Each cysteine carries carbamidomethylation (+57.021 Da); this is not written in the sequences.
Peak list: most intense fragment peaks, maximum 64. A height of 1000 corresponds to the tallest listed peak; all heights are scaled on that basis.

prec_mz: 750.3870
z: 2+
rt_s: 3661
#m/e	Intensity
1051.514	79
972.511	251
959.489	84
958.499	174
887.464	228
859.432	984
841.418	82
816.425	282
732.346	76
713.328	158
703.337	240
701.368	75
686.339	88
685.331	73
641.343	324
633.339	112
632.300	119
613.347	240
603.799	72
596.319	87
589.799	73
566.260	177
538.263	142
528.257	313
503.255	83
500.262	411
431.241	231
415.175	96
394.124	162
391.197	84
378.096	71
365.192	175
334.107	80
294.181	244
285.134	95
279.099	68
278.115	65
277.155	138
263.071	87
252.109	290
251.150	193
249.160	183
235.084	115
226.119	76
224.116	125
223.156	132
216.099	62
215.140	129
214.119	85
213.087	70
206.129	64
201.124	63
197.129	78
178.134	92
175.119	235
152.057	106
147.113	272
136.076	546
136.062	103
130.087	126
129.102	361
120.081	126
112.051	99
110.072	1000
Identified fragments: immonium H = 110.072, immonium F = 120.081, y1-H2O = 129.102, y1-NH3 = 130.087, immonium Y = 136.076, y1 = 147.113, internal HL-CO = 223.156, internal NH-CO = 224.116, a2 = 249.160, internal HL = 251.150, internal NH = 252.109, b2 = 277.155, internal YN = 278.115, internal HF = 285.134, y2 = 294.181, internal NHL = 365.192, b3 = 391.197, internal YNH = 415.175, y3 = 431.241, a4 = 500.262, b4 = 528.257, internal PETTH = 566.260, b10++ = 603.799, a5 = 613.347, y5 = 633.339, b5 = 641.343, y11-NH3++ = 685.331, internal PETTHF = 713.328, y7-H2O = 841.418, y7 = 859.432, y8 = 972.511, b9-H2O = 1051.514
Best candidate: LYNHLPETTHFK
Match confidence: 99%
PTMs: none
Chemical formula: C70H102N18O19
Share of listed intensity explained: 68%
Cleavages seen: 8 of 11
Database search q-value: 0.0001
Protein: Ras GTPase-activating protein-binding protein gtbp-1 (gtbp-1, Q21351)
Location: 81-92
Taxon: Caenorhabditis elegans
Observed mass: 1498.759 Da
Order taken from the database: L1-Y2, P6-E7

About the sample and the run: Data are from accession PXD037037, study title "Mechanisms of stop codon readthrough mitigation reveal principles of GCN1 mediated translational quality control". The study covers Caenorhabditis elegans and Homo sapiens. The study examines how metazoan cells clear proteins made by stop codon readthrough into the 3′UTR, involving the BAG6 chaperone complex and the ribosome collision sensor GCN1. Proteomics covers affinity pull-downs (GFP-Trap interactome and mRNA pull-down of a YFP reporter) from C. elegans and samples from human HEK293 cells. The enzyme used for digestion was trypsin. Tandem mass spectra were obtained on Q Exactive HF by means of HCD fragmentation.